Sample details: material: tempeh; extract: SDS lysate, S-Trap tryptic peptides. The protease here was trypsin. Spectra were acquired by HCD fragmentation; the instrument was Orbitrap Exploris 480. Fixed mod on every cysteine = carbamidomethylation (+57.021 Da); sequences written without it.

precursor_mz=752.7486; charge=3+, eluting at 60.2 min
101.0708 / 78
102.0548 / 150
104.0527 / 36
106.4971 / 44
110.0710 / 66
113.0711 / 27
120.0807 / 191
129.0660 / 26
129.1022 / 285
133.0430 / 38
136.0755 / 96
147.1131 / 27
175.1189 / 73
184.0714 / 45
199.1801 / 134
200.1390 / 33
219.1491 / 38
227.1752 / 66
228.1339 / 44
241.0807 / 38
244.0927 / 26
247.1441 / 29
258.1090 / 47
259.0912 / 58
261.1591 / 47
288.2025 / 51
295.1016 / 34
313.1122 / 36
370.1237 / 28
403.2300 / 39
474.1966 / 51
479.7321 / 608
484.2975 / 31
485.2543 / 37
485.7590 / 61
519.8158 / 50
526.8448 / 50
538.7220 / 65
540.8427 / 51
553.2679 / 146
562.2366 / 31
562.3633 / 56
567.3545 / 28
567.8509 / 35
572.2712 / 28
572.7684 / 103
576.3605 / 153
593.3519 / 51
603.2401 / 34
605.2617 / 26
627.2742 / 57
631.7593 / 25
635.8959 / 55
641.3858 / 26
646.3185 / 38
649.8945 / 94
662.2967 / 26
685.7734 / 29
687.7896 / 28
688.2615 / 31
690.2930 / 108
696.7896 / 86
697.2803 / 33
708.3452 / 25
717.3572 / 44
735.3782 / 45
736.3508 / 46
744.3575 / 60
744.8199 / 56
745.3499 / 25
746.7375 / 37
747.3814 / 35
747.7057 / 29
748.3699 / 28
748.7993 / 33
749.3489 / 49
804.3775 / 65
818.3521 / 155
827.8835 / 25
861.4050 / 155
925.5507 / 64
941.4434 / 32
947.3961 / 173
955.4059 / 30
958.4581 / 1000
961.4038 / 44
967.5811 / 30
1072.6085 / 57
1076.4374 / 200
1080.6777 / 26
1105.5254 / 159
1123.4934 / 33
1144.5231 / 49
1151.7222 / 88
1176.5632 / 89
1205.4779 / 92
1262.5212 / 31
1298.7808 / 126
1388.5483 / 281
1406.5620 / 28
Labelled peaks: [(147.1131, "y1"), (519.8158, "y9^2"), (1151.7222, "y10"), (576.3605, "y10^2"), (1298.7808, "y11"), (649.8945, "y11^2"), (227.1752, "b2"), (958.4581, "b10"), (1105.5254, "b11"), (129.1022, "y1-H2O"), (567.8509, "y10-NH3^2"), (641.3858, "y11-NH3^2"), (199.1801, "a2"), (746.7375, "parent-H2O^3"), (101.0708, "imm. Q"), (120.0807, "imm. F")]
Sequence: ILVDGGSSDNFIQPRVAQVLK [0.90]
Elemental formula: C100H166N28O31
Matched intensity: 33%
Cleavages seen: 5 of 20
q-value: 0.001
Order taken from the database: V3-N10, Q13-L20